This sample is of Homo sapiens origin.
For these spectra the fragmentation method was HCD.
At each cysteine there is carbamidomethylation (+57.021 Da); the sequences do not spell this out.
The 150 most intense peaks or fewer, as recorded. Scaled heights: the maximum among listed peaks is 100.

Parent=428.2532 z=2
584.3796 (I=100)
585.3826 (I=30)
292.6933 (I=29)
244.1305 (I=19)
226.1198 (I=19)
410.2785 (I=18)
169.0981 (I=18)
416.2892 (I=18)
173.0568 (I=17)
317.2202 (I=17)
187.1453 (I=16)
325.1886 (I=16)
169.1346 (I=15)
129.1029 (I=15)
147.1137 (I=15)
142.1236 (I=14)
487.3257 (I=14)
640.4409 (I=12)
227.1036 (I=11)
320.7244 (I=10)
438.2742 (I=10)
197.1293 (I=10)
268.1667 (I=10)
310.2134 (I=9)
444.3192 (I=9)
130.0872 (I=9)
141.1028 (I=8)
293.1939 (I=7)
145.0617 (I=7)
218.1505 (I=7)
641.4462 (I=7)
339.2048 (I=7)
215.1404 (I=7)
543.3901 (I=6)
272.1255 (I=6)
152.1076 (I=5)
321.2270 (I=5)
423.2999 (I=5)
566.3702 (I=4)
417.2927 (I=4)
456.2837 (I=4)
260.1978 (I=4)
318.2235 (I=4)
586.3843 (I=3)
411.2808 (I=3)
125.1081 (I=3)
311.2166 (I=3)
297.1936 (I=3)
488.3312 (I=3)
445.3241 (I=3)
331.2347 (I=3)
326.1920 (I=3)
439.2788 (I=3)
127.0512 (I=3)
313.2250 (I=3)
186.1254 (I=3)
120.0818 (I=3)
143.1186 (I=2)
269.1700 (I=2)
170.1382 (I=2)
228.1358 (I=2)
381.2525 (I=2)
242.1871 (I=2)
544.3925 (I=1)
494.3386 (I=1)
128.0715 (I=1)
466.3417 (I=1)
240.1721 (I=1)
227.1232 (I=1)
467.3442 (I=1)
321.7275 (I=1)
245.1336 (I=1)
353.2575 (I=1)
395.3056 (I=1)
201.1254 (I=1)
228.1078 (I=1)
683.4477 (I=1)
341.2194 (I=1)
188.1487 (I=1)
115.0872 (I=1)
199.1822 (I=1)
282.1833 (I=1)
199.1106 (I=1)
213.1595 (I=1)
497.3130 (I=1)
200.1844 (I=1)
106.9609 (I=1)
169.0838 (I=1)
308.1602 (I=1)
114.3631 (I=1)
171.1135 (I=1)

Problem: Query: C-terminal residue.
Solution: It is lysine (K).

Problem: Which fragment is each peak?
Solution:
y1-H2O	129.1029
y1-NH3	130.0872
internal PA-CO	141.1028
internal AV-CO	143.1186
a1	145.0617
y1	147.1137
internal PA	169.0981
internal VP-CO	169.1346
internal VP-CO 13C	170.1382
internal AV	171.1135
b1	173.0568
internal VP	197.1293
y2-NH3	201.1254
y2	218.1505
a2	244.1305
a2 13C	245.1336
internal VPA	268.1667
internal VPA 13C	269.1700
b2	272.1255
y6 2+	292.6933
y6 2+ 13C	293.1939
y3	317.2202
y3 13C	318.2235
internal AVVA	341.2194
y4	416.2892
y4 13C	417.2927
internal PAVVA	438.2742
internal PAVVA 13C	439.2788
y5	487.3257
y5 13C	488.3312
y6	584.3796
y6 13C	585.3826
y6 13C2	586.3843
y7	683.4477

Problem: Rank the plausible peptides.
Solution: [Carbamyl]-EVPAVVAK
How sure: 99%

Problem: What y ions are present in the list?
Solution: y1, y2, y3, y4, y5, y6 and y7.

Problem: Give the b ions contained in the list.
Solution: b1 and b2.